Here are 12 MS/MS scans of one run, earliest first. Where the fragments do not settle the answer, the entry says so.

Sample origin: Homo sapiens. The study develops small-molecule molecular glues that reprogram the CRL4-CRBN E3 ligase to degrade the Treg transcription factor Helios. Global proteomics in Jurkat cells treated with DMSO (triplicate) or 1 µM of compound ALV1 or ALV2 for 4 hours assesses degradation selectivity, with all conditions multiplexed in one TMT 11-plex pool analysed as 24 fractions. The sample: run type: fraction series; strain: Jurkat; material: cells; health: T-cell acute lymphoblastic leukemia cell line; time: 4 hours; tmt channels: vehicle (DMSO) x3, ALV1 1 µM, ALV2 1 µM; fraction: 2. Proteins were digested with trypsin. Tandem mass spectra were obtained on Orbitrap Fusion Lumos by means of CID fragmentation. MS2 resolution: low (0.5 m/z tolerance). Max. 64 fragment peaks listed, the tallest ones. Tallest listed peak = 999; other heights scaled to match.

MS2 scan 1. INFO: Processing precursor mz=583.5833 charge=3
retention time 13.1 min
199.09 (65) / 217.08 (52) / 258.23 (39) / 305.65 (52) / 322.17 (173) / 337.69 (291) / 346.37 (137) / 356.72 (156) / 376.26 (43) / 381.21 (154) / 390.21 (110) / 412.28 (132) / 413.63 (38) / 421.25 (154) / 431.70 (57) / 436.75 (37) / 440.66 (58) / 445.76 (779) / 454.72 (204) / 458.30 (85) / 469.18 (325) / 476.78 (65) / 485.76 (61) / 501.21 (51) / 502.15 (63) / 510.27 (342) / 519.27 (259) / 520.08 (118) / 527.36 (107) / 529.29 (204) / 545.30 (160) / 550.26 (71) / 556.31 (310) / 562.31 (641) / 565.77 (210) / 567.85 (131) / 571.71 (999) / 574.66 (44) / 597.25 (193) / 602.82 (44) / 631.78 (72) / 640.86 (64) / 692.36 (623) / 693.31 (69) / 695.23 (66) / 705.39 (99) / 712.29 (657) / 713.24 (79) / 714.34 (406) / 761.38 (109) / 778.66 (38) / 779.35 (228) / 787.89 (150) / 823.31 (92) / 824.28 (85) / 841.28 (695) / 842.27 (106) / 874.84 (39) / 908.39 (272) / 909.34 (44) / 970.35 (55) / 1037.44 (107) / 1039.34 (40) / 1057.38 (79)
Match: (+229.16)-DLSM(+15.99)SEEDQMM(+31.99)R (possible, 50%) or (+229.16)-DLSM(+15.99)SEEDQM(+31.99)MR (possible, 40%)
The site of the modification is ambiguous.
From protein: E3 ubiquitin-protein ligase HUWE1 (HUWE1, Q7Z6Z7); Position in protein: 1366-1377
Interpreted peaks (first sequence):
- 356.72: y5^2
- 390.21: b5^2
- 412.28: y6-H2O^2
- 421.25: y6^2
- 445.76: b6-H2O^2
- 454.72: b6^2
- 458.30: b2
- 469.18: y3
- 476.78: y7-H2O^2
- 485.76: y7^2
- 510.27: b7-H2O^2
- 519.27: b7^2
- 527.36: b3-H2O
- 529.29: y8^2
- 545.30: b3
- 567.85: b8-H2O^2
- 597.25: y4
- 602.82: y9^2
- 631.78: b9-H2O^2
- 640.86: b9^2
- 692.36: b4
- 693.31: b4 iso1
- 695.23: y5-NH3
- 712.29: y5
- 713.24: y5 iso1
- 761.38: b5-H2O
- 779.35: b5
- 787.89: b11^2
- 823.31: y6-H2O
- 841.28: y6
- 842.27: y6 iso1
- 908.39: b6
- 909.34: b6 iso1
- 970.35: y7
- 1037.44: b7
- 1039.34: y8-H2O
- 1057.38: y8

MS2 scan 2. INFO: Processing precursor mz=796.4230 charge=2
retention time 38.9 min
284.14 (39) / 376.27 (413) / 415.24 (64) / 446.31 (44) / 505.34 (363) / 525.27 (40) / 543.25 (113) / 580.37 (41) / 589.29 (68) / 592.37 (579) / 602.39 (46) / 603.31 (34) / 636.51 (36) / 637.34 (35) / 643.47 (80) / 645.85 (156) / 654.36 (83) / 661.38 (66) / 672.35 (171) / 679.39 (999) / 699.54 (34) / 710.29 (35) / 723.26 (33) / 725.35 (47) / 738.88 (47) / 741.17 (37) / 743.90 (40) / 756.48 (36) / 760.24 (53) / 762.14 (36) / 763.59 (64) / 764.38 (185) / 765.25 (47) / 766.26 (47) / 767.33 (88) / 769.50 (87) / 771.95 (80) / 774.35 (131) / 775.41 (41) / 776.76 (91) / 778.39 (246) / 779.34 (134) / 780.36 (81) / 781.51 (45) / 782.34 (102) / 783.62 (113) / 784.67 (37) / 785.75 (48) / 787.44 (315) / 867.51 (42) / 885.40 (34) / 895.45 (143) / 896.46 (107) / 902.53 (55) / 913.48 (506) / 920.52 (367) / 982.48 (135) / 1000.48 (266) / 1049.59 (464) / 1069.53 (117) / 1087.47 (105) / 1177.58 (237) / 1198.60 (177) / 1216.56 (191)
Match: ATELQEQLSSEK(+229.16) (confident, 99%)
Mass error: +0.7 ppm; Matched intensity: 72%; From protein: A-kinase anchor protein 9 (AKAP9, Q99996); Position in protein: 3147-3158; Residues whose order the peaks leave open: A1-E3, Q7-L8
Interpreted peaks:
- 284.14: b3-H2O
- 376.27: y1
- 415.24: b4
- 505.34: y2
- 543.25: b5
- 589.29: y8^2
- 592.37: y3
- 645.85: y9^2
- 654.36: b6-H2O
- 661.38: y4-H2O
- 672.35: b6
- 679.39: y4
- 782.34: b7-H2O
- 787.44: parent-H2O^2
- 895.45: b8-H2O
- 902.53: y6-H2O
- 913.48: b8
- 920.52: y6
- 982.48: b9-H2O
- 1000.48: b9
- 1049.59: y7
- 1069.53: b10-H2O
- 1087.47: b10
- 1177.58: y8
- 1198.60: b11-H2O
- 1216.56: b11

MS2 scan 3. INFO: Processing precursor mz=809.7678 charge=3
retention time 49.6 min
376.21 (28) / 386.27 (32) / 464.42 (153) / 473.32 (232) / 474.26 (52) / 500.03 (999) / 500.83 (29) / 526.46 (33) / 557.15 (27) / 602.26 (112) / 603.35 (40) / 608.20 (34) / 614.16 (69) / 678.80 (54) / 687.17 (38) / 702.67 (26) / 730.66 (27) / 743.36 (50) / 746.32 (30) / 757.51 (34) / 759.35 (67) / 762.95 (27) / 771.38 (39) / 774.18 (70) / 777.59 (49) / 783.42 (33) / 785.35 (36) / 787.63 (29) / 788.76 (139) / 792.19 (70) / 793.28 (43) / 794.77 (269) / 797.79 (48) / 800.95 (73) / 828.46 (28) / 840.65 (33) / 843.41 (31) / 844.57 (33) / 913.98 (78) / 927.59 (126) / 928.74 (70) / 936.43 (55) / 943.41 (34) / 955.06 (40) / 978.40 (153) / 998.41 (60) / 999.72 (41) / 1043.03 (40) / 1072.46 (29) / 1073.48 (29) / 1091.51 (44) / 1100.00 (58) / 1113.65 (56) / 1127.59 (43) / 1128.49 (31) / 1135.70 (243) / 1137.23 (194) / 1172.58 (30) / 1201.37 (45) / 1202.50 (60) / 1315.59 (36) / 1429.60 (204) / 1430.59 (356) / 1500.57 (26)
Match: (+229.16)-NEEPS(+27.99)EEEIDAPK(+229.16)PK(+229.16) (probable, 85%)
Mass error: +1.2 ppm; Matched intensity: 43%; From protein: Nucleolar RNA helicase 2 (DDX21, Q9NR30); Position in protein: 117-131; Residues whose order the peaks leave open: N1-E3, P4-E6, E8-I9, P12-K13
Interpreted peaks:
- 376.21: y1
- 464.42: y4^2
- 473.32: y2
- 474.26: y2 iso1
- 500.03: y5^2
- 602.26: b3
- 603.35: b3 iso1
- 927.59: y4
- 928.74: y4 iso1
- 943.41: b6
- 978.40: y13^2 or b13^2
- 1072.46: b7
- 1113.65: y6
- 1429.60: b10
- 1500.57: b11

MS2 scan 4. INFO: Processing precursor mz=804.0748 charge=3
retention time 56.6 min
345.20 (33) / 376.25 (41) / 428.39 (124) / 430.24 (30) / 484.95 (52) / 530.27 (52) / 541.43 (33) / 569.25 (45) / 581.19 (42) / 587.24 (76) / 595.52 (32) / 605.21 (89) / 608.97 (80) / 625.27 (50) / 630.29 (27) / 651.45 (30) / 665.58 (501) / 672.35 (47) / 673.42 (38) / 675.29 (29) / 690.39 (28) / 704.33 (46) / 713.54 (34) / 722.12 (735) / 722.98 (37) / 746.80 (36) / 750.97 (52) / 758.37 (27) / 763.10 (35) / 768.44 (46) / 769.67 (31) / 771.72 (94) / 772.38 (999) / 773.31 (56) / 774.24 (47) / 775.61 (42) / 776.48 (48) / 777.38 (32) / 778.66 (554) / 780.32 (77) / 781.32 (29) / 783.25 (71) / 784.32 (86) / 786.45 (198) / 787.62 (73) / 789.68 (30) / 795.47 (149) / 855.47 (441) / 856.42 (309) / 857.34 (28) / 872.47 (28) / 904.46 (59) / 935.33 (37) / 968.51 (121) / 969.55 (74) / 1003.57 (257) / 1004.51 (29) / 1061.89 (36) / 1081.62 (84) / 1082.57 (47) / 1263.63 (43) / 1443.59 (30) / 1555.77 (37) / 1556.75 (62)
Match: (+229.16)-NTNDANS(-18.01)C(+57.02)QIIIPQNQVNR (unlikely, 30%) or (+229.16)-NT(-18.01)NDANSC(+57.02)QIIIPQNQVNR (unlikely, 5%)
The site of the modification is ambiguous.
Interpreted peaks (first sequence):
- 428.39: y7^2 or b2-NH3
- 484.95: y8^2
- 608.97: b9^2
- 630.29: y5
- 665.58: b10^2
- 722.12: b11^2
- 758.37: y6
- 776.48: y13^2
- 778.66: b12^2
- 855.47: y7
- 856.42: y7 iso1
- 968.51: y8
- 969.55: y8 iso1
- 1081.62: y9
- 1082.57: y9 iso1
- 1555.77: b12

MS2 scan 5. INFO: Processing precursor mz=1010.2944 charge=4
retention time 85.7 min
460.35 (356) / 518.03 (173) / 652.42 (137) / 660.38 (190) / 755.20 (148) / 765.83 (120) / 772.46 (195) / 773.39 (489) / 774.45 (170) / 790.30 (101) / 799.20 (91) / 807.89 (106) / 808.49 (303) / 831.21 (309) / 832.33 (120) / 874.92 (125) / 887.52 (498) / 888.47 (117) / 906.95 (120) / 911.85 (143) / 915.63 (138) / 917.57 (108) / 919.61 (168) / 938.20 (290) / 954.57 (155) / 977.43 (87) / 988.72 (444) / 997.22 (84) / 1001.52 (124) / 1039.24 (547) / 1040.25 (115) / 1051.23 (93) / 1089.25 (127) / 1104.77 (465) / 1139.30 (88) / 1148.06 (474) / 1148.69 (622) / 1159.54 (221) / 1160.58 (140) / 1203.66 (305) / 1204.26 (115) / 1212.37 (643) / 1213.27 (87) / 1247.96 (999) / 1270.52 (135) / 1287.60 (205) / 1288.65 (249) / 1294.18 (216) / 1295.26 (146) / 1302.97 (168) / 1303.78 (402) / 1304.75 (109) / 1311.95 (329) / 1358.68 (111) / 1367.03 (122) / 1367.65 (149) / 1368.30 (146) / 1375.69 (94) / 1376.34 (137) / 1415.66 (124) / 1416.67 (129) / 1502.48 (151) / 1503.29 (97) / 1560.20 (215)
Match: (+229.16)-NTNTINNGTQQQAQSMTTTIK(+229.16)PGDDWK(+229.16)K(+229.16) as its M+1 isotope (probable, 85%)
Matched intensity: 68%; From protein: Probable ATP-dependent RNA helicase DDX6 (DDX6, P26196); Position in protein: 47-74; Residues whose order the peaks leave open: N1-T4, G8-T9, T19-I20, P22-D24, W26-K28
Interpreted peaks:
- 460.35: y3^2
- 518.03: y4^2
- 652.42: y7^2
- 660.38: b4
- 765.83: y14^3
- 773.39: b5
- 774.45: b5 iso1
- 808.49: y15^3
- 831.21: y8^2
- 874.92: y17^3
- 887.52: b6 or y9^2
- 915.63: b15^2
- 917.57: y18^3
- 919.61: y3
- 938.20: y10^2
- 988.72: y11^2
- 1001.52: b7
- 1039.24: y12^2
- 1051.23: y22^3
- 1089.25: y23^3
- 1104.77: y13^2
- 1139.30: y14-H2O^2
- 1148.06: y14^2
- 1159.54: b9
- 1160.58: b9 iso1
- 1212.37: y15^2
- 1247.96: y16^2
- 1287.60: b10
- 1303.78: y7
- 1304.75: y7 iso1
- 1311.95: y17^2
- 1358.68: b21-H2O^2
- 1367.65: b21^2
- 1375.69: y18^2
- 1415.66: b11
- 1502.48: b24^2

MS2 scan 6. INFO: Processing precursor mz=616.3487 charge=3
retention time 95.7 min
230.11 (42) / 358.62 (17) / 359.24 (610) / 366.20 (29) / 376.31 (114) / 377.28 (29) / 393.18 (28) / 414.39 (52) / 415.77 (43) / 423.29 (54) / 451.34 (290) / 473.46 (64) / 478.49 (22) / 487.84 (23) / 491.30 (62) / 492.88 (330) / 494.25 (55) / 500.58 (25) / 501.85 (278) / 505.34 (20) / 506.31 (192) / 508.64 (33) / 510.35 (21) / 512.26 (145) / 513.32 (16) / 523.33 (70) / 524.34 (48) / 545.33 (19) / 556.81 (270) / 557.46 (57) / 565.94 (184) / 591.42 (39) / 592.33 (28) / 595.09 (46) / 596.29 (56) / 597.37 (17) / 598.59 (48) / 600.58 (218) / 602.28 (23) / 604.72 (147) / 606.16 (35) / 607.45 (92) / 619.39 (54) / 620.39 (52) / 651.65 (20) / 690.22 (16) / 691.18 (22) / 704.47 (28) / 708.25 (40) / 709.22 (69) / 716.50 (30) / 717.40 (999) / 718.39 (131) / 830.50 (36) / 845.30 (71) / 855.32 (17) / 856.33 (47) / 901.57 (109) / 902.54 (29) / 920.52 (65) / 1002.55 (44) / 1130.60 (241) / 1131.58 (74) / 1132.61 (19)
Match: (+229.16)-YLIPNATQPES(+27.99)K(+229.16) (probable, 90%)
Mass error: +0.0 ppm; Matched intensity: 67%; From protein: 14-3-3 protein beta/alpha (YWHAB, P31946); Position in protein: 106-117; Residues whose order the peaks leave open: P9-E10
Interpreted peaks:
- 359.24: y4^2 or y1-NH3
- 376.31: y1
- 377.28: y1 iso1
- 393.18: b1
- 423.29: y5^2
- 451.34: b6^2
- 491.30: y2
- 492.88: b7-H2O^2
- 501.85: b7^2
- 506.31: b2
- 556.81: b8-H2O^2
- 565.94: b8^2
- 591.42: a3
- 602.28: y3-H2O
- 619.39: b3
- 716.50: b4
- 717.40: y4
- 718.39: y4 iso1
- 830.50: b5
- 901.57: b6
- 902.54: b6 iso1
- 1002.55: b7
- 1130.60: b8

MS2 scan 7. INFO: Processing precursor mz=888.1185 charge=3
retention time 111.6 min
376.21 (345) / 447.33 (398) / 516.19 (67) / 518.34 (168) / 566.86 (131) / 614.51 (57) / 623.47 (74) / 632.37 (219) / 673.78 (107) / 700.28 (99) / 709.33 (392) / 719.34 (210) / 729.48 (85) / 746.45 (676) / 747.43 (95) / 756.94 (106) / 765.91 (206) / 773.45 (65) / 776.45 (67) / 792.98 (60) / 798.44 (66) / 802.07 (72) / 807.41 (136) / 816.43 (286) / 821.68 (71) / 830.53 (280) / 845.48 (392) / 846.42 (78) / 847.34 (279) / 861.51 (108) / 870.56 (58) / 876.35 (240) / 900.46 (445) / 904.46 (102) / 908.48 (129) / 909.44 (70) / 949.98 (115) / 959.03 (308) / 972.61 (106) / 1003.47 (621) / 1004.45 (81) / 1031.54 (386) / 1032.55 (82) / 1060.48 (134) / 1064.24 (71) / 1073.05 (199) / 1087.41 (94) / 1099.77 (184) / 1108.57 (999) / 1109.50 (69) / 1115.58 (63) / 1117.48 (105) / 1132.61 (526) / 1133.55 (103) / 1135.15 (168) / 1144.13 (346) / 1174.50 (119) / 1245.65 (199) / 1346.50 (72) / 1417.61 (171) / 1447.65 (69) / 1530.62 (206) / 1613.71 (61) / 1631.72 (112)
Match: (+229.16)-SGGC(+57.02)GAGAGVGGGN(+0.98)GALTWVNNAAK(+229.16) (probable, 95%)
Mass error: +0.1 ppm; Matched intensity: 92%; From protein: Isoform Beta-1 of DNA topoisomerase 2-beta (TOP2B, Q02880-2); Position in protein: 4-28; Residues whose order the peaks leave open: S1-A6, N14-G15
Interpreted peaks:
- 376.21: y1
- 447.33: y2
- 516.19: y7^2
- 518.34: y3
- 566.86: y8^2
- 623.47: y9^2
- 632.37: y4
- 673.78: b15^2
- 700.28: b16-H2O^2
- 709.33: b16^2
- 719.34: b6
- 729.48: y5-NH3
- 746.45: y5
- 747.43: y5 iso1
- 756.94: b17-H2O^2
- 765.91: b17^2
- 773.45: y13^2
- 776.45: b7
- 792.98: y14-H2O^2
- 802.07: y14^2
- 807.41: b18-H2O^2
- 816.43: b18^2
- 830.53: y15^2
- 845.48: y6
- 846.42: y6 iso1
- 847.34: b8
- 900.46: b19-H2O^2
- 904.46: b9
- 908.48: y17^2
- 949.98: b20-H2O^2
- 959.03: b20^2
- 972.61: y19^2
- 1003.47: b10
- 1004.45: b10 iso1
- 1031.54: y7
- 1032.55: y7 iso1
- 1060.48: b11
- 1073.05: b22^2
- 1099.77: b23-H2O^2
- 1108.57: b23^2
- 1115.58: y8-NH3
- 1117.48: b12
- 1132.61: y8
- 1133.55: y8 iso1
- 1135.15: b24-H2O^2
- 1144.13: b24^2
- 1174.50: b13
- 1245.65: y9
- 1346.50: b15
- 1417.61: b16
- 1530.62: b17
- 1613.71: b18-H2O
- 1631.72: b18

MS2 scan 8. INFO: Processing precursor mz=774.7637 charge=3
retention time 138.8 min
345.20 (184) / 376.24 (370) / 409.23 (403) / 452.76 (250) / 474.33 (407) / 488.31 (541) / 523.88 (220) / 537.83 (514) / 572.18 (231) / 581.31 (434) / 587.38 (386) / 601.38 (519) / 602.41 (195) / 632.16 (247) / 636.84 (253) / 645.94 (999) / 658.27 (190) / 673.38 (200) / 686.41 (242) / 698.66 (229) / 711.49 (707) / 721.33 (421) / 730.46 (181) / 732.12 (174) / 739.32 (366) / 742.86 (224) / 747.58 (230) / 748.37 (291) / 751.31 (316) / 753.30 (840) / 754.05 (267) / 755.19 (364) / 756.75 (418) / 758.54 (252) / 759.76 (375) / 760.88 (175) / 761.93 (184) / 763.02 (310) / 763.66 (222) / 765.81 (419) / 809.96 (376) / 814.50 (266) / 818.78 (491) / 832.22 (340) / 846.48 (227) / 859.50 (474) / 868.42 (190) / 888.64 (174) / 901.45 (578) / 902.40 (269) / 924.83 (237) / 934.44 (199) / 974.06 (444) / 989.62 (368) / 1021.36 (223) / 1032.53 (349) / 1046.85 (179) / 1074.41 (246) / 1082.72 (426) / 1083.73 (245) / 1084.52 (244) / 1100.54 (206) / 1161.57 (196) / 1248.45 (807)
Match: (+229.16)-K(+229.16)TESAVSQ(+0.98)MQSVIELGR (confident, 98%)
Mass error: +1.1 ppm; Matched intensity: 46%; From protein: Isoleucine--tRNA ligase, cytoplasmic (IARS1, P41252); Position in protein: 817-833; Residues whose order the peaks leave open: K1-E3, S7-Q8, Q10-S11, V12-I13, L15-R17
Interpreted peaks:
- 345.20: y3
- 409.23: b3^2
- 452.76: b4^2
- 474.33: y4
- 488.31: b5^2
- 537.83: b6^2
- 581.31: y10^2 or b7^2
- 587.38: y5 or b1
- 636.84: b8-H2O^2
- 645.94: b8^2
- 686.41: y6
- 711.49: b9^2
- 753.30: y14^2
- 818.78: b11^2
- 868.42: y16^2 or b12^2
- 901.45: y8
- 902.40: y8 iso1
- 924.83: b13^2
- 989.62: b14^2
- 1032.53: y9
- 1074.41: b16^2 or b6
- 1161.57: y10 or b7
- 1248.45: y11

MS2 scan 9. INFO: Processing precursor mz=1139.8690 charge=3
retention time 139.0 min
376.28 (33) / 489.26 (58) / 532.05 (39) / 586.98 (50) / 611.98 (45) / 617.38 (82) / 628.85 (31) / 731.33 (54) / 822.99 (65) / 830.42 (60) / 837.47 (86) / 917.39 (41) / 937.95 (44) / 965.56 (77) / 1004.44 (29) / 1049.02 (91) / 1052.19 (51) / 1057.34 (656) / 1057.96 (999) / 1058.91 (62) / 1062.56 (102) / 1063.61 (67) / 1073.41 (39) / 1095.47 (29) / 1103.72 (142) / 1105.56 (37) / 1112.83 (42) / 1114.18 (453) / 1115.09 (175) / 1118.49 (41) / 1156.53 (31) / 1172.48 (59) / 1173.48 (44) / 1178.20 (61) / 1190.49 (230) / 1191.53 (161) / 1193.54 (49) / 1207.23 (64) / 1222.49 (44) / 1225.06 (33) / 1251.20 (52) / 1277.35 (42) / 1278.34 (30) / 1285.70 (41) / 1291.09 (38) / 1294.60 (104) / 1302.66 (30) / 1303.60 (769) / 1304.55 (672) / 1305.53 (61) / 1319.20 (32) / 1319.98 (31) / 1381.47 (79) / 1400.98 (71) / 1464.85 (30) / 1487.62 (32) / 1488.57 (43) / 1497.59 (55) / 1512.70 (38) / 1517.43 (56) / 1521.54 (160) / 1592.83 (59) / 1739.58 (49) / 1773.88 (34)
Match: (+229.16)-C(+57.02)PEDVSSSVLPSGDLM(+15.99)C(+57.02)DC(+57.02)PQGYQLK(+229.16) as its M+1 isotope (confident, 99%)
Matched intensity: 66%; From protein: Sortilin-related receptor (SORL1, Q92673); Position in protein: 1042-1067; Residues whose order the peaks leave open: C1-D4, S8-V9, P11-S12, G13-L15, C17-D18
Interpreted peaks:
- 376.28: y1
- 489.26: y2
- 611.98: y8^2
- 617.38: y3
- 731.33: b4
- 822.99: y11^2
- 837.47: y5
- 917.39: b6
- 965.56: y6
- 1004.44: b7
- 1057.96: y16^2
- 1062.56: y7
- 1063.61: y7 iso1
- 1073.41: b8-H2O
- 1114.18: y17^2
- 1172.48: b9-H2O
- 1173.48: b9-H2O iso1
- 1178.20: b19^2
- 1190.49: b9
- 1191.53: b9 iso1
- 1207.23: y19^2
- 1222.49: y8
- 1294.60: y21^2
- 1303.60: b10
- 1304.55: b10 iso1
- 1319.20: b22^2
- 1487.62: b12
- 1497.59: y10
- 1521.54: b25^2

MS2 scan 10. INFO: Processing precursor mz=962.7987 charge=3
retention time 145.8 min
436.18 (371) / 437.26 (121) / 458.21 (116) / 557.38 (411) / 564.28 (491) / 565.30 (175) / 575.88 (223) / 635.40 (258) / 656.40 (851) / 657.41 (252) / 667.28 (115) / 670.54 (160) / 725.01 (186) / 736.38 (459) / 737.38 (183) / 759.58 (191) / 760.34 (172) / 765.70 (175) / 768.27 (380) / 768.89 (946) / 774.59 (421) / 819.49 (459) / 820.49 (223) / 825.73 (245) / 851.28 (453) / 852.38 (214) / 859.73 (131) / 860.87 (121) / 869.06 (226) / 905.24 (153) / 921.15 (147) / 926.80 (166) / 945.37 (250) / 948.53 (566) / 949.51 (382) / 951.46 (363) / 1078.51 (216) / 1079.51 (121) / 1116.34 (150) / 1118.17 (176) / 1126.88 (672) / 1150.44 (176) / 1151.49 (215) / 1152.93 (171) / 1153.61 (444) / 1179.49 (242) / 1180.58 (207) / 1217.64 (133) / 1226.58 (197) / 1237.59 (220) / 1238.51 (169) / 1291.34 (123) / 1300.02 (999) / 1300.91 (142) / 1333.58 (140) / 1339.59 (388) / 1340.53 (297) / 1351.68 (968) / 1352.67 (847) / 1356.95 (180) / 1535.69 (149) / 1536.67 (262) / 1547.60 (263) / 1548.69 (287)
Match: (+229.16)-DLVVYEN(+0.98)SSNPVC(+57.02)TLNDTAQFNR (likely, 75%) or (+229.16)-DLVVYENSSN(+0.98)PVC(+57.02)TLNDTAQFNR (unlikely, 10%)
The site of the modification is ambiguous.
From protein: NF-kappa-B-repressing factor (NKRF, O15226); Position in protein: 441-463
Interpreted peaks (first sequence):
- 436.18: y3
- 437.26: y3 iso1
- 458.21: b2
- 557.38: b3
- 564.28: y4
- 565.30: y4 iso1
- 635.40: y5
- 656.40: b4
- 657.41: b4 iso1
- 670.54: y11^2
- 725.01: b11^2
- 736.38: y6
- 737.38: y6 iso1
- 768.27: y13^2
- 774.59: b12^2
- 819.49: b5
- 820.49: b5 iso1
- 825.73: y14^2
- 851.28: y7
- 852.38: y7 iso1
- 869.06: y15^2
- 905.24: b14^2
- 948.53: b6
- 949.51: b6 iso1
- 1078.51: y9
- 1079.51: y9 iso1
- 1116.34: y19^2
- 1126.88: b18^2
- 1150.44: b8
- 1179.49: y10
- 1180.58: y10 iso1
- 1237.59: b9
- 1238.51: b9 iso1
- 1300.02: b21^2
- 1333.58: b10-H2O
- 1339.59: y11
- 1340.53: y11 iso1
- 1351.68: b10
- 1352.67: b10 iso1
- 1356.95: b22^2
- 1535.69: y13

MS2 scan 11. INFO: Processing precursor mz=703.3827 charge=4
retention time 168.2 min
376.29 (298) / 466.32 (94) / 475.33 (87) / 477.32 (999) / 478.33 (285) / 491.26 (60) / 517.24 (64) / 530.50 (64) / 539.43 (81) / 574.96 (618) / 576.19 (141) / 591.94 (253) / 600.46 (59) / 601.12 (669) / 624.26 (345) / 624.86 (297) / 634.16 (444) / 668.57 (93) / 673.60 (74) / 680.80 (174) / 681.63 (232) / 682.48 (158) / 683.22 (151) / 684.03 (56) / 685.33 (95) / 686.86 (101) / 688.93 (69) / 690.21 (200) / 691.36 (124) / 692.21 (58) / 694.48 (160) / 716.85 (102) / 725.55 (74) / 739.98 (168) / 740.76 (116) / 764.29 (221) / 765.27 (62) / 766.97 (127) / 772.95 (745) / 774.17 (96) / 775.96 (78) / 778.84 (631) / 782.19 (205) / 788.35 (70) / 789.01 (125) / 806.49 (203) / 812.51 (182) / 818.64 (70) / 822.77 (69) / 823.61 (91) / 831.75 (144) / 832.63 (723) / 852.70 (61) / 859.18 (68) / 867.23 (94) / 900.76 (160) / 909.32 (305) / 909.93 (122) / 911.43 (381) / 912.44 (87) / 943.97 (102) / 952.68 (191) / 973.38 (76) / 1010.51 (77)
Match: (+229.16)-TSAVEMTQAVLNTQLSSENVTK(+229.16) as its M+1 isotope (probable, 90%)
Matched intensity: 29%; From protein: Retroelement silencing factor 1 (RESF1, Q9HCM1); Position in protein: 529-550; Residues whose order the peaks leave open: T1-Q8, S17-V20
Interpreted peaks:
- 376.29: y1
- 477.32: y2
- 478.33: y2 iso1
- 574.96: b9^2
- 668.57: y10^2
- 680.80: b11^2
- 725.55: y11^2
- 782.19: y12^2
- 788.35: b13^2
- 831.75: y13^2
- 852.70: b14^2
- 867.23: y14^2
- 909.32: b15^2
- 952.68: b16^2

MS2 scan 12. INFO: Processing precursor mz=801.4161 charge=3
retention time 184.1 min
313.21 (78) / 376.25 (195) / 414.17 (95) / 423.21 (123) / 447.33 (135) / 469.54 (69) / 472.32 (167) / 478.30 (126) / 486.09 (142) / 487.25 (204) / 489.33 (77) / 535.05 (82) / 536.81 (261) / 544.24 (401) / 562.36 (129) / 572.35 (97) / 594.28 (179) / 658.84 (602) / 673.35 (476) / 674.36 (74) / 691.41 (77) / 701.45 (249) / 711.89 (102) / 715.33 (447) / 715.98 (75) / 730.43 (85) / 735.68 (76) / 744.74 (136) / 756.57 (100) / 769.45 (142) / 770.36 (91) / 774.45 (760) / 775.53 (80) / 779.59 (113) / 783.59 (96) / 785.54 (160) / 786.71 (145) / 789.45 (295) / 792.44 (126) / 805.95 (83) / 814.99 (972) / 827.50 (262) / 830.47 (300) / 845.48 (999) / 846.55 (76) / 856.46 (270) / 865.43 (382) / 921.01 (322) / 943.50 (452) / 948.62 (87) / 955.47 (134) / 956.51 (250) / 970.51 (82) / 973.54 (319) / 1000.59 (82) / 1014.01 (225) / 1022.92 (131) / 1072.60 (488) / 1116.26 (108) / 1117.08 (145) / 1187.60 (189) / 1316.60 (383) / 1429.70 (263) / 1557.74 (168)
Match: none found